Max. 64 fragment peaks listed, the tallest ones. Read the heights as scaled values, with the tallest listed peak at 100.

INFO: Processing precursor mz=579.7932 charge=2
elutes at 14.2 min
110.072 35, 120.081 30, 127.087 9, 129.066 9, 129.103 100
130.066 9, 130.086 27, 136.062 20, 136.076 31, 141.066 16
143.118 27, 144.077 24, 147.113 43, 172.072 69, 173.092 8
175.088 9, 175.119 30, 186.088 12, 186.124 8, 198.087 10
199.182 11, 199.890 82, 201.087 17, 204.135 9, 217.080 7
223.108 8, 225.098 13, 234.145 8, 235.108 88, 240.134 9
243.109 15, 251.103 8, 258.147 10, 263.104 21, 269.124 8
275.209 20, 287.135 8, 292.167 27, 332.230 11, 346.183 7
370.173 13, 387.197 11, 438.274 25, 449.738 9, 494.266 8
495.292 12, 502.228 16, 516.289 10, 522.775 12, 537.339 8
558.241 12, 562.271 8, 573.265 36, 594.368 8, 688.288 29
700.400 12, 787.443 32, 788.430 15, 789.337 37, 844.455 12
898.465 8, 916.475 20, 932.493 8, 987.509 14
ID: (+57.02)-GGAESYVYKK
Match confidence: favoured
Precursor neutral mass: 1157.572 Da
Fragment annotation: 129.10 = y1-H2O | 130.09 = y1-NH3 | 136.08 = Imm-Y | 144.08 = a2 | 147.11 = y1 | 172.07 = b2 | 225.10 = b3-H2O | 243.11 = b3 | 275.21 = y2 | 438.27 = y3 | 449.74 = y7-H2O 2+ | 494.27 = y8 2+ | 522.78 = y9 2+ | 537.34 = y4 | 700.40 = y5 | 787.44 = y6 | 898.47 = y7-H2O | 916.48 = y7 | 987.51 = y8

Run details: Sample from Tenebrio molitor. Conditions of this sample: material: ovary; time: 1 days post-eclosion. For digestion, trypsin was used. The measurements used Q Exactive HF as the mass spectrometer and HCD for fragmentation.